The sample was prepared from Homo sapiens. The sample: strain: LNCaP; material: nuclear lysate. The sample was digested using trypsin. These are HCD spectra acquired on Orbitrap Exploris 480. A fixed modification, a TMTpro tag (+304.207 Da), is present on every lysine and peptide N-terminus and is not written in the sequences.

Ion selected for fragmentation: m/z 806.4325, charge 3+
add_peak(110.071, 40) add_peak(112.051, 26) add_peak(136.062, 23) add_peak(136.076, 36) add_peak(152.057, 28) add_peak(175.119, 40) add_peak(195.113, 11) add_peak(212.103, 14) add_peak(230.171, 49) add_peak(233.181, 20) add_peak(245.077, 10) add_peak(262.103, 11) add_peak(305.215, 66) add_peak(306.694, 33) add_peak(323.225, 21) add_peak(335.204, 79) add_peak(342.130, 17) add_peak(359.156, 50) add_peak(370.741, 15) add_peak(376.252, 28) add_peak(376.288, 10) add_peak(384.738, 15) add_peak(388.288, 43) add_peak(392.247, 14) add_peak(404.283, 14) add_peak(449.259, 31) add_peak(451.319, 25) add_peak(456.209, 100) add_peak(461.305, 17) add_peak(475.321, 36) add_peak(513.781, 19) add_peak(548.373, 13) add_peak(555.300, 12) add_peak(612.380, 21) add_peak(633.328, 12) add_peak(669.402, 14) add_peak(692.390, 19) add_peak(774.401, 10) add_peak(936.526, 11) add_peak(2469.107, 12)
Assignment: AVHGVEETSSEVKPPNE
Confidence: almost certain
Runners-up: n/a
Formula: C92[13C]14H171N23[15N]4O36 | Calculated monoisotopic mass: 2416.2731 Da | Intensity explained: 57% | Backbone bonds with an ion: 10 of 16 | Taxon: Homo sapiens | Measured neutral mass: 2416.276 Da | Order not shown by the fragments: T8-K13, N16-E17
Peak labels: 110.071 imm. H, 195.113 internal-PP, 212.103 internal-PN, 245.077 y(2)-NH3, 262.103 y(2), 305.215 whole tag, 306.694 b(3)(2+), 335.204 b(4)(2+), 342.130 y(3)-NH3, 359.156 y(3), 376.252 b(1), 384.738 b(5)(2+), 449.259 b(6)(2+), 456.209 y(4), 475.321 b(2), 513.781 b(7)(2+), 555.300 b(8)-H2O(2+), 612.380 b(3), 669.402 b(4)